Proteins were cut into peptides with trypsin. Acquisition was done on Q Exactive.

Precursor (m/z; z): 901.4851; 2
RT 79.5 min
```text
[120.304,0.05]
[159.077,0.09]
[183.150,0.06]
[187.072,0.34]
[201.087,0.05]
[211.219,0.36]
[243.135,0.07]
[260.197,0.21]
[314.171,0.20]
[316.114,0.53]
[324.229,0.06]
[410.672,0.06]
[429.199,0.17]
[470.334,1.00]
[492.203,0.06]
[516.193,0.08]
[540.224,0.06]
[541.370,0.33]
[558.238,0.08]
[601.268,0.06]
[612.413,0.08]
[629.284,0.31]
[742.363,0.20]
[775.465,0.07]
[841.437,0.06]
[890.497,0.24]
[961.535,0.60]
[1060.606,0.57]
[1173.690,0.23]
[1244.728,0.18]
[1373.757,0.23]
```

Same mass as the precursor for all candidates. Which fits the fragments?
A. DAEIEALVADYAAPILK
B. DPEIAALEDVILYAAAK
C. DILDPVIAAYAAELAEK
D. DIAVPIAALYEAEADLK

Candidate A. Matched b and y ions stand at 18 for A, 0 for B, 0 for C and 1 for D.

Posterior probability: 99%
Fragment annotation:
470.334,y4
961.535,y9
1060.606,y10
316.114,b3
187.072,b2
541.370,y5
629.284,b6
890.497,y8
1173.690,y11
1373.757,y13
260.197,y2
742.363,b7
314.171,AEI internal
1244.728,y12
429.199,b4
159.077,a2
558.238,b5
612.413,y6
243.135,EI internal
775.465,y7
841.437,b8
324.229,PIL internal
540.224,b5-H2O
201.087,AE internal